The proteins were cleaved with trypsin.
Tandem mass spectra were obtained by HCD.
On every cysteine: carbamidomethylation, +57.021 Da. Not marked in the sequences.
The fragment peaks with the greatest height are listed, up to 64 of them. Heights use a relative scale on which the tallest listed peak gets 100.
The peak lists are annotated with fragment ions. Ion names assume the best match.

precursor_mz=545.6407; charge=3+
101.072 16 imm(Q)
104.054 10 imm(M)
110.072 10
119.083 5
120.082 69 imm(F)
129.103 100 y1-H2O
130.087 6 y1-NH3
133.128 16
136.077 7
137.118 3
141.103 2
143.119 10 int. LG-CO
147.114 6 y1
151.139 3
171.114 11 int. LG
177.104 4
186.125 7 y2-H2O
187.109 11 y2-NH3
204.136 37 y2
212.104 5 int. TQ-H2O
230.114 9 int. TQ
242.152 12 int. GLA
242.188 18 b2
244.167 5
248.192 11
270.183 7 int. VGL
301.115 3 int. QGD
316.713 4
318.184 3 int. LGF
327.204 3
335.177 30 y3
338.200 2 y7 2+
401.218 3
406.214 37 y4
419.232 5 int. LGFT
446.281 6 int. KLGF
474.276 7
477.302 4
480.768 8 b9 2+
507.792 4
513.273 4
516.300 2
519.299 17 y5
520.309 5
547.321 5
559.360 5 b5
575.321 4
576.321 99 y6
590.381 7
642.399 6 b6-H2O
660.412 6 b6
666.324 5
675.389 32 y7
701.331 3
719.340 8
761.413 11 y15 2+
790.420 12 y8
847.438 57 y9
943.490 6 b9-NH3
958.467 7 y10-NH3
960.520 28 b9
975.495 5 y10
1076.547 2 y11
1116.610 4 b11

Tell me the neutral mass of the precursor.
First m/z − 1.00728, then × 3: 1633.900 Da.

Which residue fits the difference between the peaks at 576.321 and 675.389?
Here the gap is 99.068, a match for valine (V) with its residue mass of 99.068.

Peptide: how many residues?
It has 16 residues.

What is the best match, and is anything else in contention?
IKLGFTQGDVGLAMGK 99%